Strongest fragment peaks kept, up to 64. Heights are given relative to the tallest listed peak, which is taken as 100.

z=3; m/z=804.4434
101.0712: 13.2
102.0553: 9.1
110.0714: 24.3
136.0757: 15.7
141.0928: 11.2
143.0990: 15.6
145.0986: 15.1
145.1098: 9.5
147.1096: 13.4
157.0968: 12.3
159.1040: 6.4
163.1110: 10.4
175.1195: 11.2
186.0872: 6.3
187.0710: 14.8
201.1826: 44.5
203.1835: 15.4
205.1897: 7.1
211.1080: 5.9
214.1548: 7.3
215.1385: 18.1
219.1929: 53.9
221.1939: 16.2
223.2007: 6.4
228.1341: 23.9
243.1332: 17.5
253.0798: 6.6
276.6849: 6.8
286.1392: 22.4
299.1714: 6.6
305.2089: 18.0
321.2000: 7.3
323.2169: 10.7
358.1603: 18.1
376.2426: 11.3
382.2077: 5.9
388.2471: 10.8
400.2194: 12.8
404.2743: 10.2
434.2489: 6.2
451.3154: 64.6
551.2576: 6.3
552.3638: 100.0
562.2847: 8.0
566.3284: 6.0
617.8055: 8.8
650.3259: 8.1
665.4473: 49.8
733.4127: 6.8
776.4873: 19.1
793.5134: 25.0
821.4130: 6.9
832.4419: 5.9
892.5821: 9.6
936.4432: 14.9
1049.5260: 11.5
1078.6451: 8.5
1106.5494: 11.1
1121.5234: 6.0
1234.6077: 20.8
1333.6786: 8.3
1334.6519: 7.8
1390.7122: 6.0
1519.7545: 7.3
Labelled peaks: Imm-Q at 101.0712, Imm-E at 102.0553, Imm-H at 110.0714, int VG at 157.0968, int GQ at 186.0872, int GE at 187.0710, a2 at 215.1385, int VQ at 228.1341, b2 at 243.1332, y2²⁺ at 276.6849, int DLG at 286.1392, int LGQ at 299.1714, b3 at 358.1603, y4-H2O²⁺ at 388.2471, y1 at 451.3154, y2 at 552.3638, b11²⁺ at 617.8055, y3 at 665.4473, y4-NH3 at 776.4873, y4 at 793.5134, b7 at 821.4130, y5 at 892.5821, b8 at 936.4432, b9 at 1049.5260, y7 at 1078.6451, b10 at 1106.5494, b11 at 1234.6077, b12 at 1333.6786, b13 at 1390.7122, b14 at 1519.7545
Putative IDs:
* IEDVQVHDLGQVGEVQITK(+304.21) (0.99)
Mods: an iTRAQ 8-plex tag on K19
Molecular formula: C98[13C]7H175N28[15N]O35
Intensity explained: 59%
Bond coverage: 14 of 18

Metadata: Sample source (organism): Penaeus vannamei. Experimental condition: material: hepatopancreas; treatment: white spot syndrome virus infection; time: 12 h post infection. Enzymatic digestion was performed using trypsin. Analysis was carried out on Q Exactive HF.